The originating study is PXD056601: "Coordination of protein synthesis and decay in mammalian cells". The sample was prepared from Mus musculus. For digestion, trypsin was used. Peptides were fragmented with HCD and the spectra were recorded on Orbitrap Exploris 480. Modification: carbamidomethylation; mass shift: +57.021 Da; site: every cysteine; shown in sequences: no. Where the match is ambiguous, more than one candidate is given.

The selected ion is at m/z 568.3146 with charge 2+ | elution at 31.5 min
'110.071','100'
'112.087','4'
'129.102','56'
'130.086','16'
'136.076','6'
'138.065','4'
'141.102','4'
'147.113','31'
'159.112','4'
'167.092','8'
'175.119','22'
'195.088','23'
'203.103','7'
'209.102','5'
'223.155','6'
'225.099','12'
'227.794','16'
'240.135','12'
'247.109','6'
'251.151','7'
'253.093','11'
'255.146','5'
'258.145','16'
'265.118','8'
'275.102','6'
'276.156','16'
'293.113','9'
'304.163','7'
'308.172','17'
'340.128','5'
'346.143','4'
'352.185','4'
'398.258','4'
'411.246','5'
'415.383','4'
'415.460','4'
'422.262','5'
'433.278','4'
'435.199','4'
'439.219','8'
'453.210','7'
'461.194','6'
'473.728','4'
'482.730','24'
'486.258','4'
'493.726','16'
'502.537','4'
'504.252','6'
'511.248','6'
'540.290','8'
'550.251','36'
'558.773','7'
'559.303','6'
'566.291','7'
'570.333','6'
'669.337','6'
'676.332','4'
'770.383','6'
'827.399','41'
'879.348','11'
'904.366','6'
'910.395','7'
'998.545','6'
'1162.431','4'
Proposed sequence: HDSLLHGTKK [very strong, 99%]
Modifications: none
Molecular formula: C49H82N16O15
Calculated monoisotopic mass: 1134.6146 Da
Precursor error: +0.1 ppm
Cleavages seen: 7 of 9
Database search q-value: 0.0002
Source protein: DNA replication licensing factor MCM3 (Mcm3, P25206)
Protein positions: 548-557
Species: Mus musculus
Order not shown by the fragments: G7-K9
Fragment ions:
- 110.07: imm. H
- 129.10: y1-H2O
- 147.11: y1
- 308.17: int LHG
- 130.09: y1-NH3
- 225.10: a2
- 253.09: b2
- 453.21: b4
- 566.29: b5
- 570.33: y5
- 559.30: parent-H2O 2+
- 998.55: y9
- 340.13: b3
- 352.19: b6 2+
- 435.20: b4-H2O
- 433.28: y4
- 486.26: b9-H2O 2+